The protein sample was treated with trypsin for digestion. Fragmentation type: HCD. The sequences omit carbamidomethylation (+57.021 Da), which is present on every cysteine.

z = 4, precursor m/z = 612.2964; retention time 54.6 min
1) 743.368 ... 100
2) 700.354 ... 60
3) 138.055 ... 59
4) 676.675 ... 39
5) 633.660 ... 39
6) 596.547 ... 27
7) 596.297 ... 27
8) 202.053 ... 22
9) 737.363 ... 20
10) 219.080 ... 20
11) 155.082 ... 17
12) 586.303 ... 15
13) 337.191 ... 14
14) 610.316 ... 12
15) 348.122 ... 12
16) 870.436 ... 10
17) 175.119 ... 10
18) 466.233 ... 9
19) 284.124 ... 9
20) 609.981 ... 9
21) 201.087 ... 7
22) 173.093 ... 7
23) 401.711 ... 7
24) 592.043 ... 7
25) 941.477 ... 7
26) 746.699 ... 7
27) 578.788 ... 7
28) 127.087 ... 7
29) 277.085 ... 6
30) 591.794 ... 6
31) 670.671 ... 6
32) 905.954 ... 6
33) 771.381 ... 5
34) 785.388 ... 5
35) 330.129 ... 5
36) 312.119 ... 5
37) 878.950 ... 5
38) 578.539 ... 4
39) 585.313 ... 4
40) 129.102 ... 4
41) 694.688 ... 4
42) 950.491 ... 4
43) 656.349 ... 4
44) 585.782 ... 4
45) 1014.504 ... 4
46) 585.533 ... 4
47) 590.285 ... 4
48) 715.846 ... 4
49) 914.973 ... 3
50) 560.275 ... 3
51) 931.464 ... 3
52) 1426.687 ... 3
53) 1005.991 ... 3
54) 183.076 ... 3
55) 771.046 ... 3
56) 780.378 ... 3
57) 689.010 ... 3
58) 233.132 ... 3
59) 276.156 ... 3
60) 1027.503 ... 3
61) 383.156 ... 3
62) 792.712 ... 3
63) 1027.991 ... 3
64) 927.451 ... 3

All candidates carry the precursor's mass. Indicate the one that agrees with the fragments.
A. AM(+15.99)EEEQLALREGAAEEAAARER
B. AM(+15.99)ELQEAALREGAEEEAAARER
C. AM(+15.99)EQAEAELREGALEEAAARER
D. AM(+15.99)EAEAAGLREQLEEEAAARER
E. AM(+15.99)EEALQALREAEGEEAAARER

Select D (AM(+15.99)EAEAAGLREQLEEEAAARER). Number of matched b and y ions: 9 for A, 10 for B, 10 for C, 16 for D and 11 for E.

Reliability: firm, 99%
Assigned peaks:
y1 175.12
y6(2+) 337.19
y7(2+) 401.71
y8 931.46
y8(2+) 466.23
y12(2+) 715.85
y15(2+) 878.95
y15(3+) 586.30
y16(3+) 609.98
y17(3+) 633.66
y18(2+) 1014.50
y18(3+) 676.68
y19(3+) 700.35
y20(3+) 743.37
b2 219.08
b3 348.12
y5-NH3 585.31
y6-NH3 656.35
y7-NH3 785.39
y10-NH3(2+) 578.79
y15-NH3(2+) 870.44
y16-NH3(2+) 905.95
y17-NH3(2+) 941.48
y18-NH3(2+) 1005.99
b2-CH4SO 155.08
b3-CH4SO 284.12
precursor-CH4SO(4+) 596.30
internal EA-CO 173.09
internal EA-H2O 183.08
internal EA 201.09
internal M(+15.99)E 277.09
internal EAE-H2O 312.12
internal EAE 330.13
precursor-CH4SO(4+) 13C 596.55
y16(3+) 13C 610.32